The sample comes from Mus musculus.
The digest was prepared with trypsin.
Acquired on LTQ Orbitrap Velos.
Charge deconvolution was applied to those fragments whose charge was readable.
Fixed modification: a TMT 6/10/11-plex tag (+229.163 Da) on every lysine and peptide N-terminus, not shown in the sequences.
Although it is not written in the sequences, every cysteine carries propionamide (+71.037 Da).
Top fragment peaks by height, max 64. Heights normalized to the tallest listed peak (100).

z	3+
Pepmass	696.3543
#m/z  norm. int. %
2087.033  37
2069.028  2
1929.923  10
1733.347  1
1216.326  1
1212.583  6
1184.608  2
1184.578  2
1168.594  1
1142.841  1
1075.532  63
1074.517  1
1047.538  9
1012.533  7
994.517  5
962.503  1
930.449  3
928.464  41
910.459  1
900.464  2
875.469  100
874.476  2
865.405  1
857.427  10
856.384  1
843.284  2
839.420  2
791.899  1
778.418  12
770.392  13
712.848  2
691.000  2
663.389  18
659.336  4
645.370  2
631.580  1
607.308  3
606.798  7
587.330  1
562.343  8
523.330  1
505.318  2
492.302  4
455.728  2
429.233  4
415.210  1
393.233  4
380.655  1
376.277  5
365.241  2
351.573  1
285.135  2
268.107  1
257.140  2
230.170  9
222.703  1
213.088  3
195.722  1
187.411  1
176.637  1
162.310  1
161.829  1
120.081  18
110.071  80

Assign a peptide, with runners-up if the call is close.
1. YVYDSAFHPDTGEK (confident)

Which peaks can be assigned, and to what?
110.07 (H immonium); 120.08 (F immonium); 213.09 (PD internal); 230.17 (cleaved tag); 257.14 (FH-CO internal); 285.14 (FH internal); 365.24 (a1); 376.28 (y1); 393.23 (b1); 429.23 (y6-H2O++); 492.30 (b2); 505.32 (y2); 562.34 (y3); 606.80 (b8++); 607.31 (y9-NH3++); 645.37 (y4-H2O); 659.34 (y10++); 663.39 (y4); 712.85 (b10++); 770.39 (b4); 778.42 (y5); 839.42 (b5-H2O); 856.38 (b13++); 857.43 (b5); 875.47 (y6); 900.46 (a6); 910.46 (b6-H2O); 928.46 (b6); 994.52 (y7-H2O); 1012.53 (y7); 1047.54 (a7); 1075.53 (b7); 1212.58 (b8)

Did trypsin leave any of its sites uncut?
No missed sites.

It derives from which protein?
Sideroflexin-3 (Sfxn3, Q91V61), residues 72 to 85.

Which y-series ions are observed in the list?
y1, y2, y3, y4, y5, y6, y7 and y10.